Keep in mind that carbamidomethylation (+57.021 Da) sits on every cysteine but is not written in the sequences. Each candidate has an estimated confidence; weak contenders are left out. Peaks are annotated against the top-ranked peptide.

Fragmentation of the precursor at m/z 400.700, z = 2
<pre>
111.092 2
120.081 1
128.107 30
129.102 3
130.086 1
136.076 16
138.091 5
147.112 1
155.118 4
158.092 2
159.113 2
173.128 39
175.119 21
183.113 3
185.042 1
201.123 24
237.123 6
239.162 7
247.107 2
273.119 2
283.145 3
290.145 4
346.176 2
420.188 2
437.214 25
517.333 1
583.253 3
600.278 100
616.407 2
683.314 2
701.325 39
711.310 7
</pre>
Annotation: 175.119: y1 +R, 290.145: y2 +D, 437.214: y3 +F, 600.278: y4 +Y, 701.325: y5 +T, 201.123: b2 +VT, 158.092: y1-NH3, 273.119: y2-NH3, 420.188: y3-NH3, 583.253: y4-NH3, 683.314: y5-H2O, 183.113: b2-H2O, 346.176: b3-H2O, 173.128: a2, 120.081: immonium F, 136.076: immonium Y
Best match: VTYFDR, 99%
Modifications: none
Elemental formula: C37H53N9O11
Monoisotopic mass: 799.3865 Da
Backbone bonds with an ion: 5 of 5
From protein: Dedicator of cytokinesis protein 6 (DOCK6, Q96HP0)
Position in protein: 1838-1843
Taxon: Homo sapiens
Precursor neutral mass: 799.385 Da
Order taken from the database: none

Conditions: Organism of origin: Homo sapiens. The protease here was trypsin. Precursors were fragmented using HCD.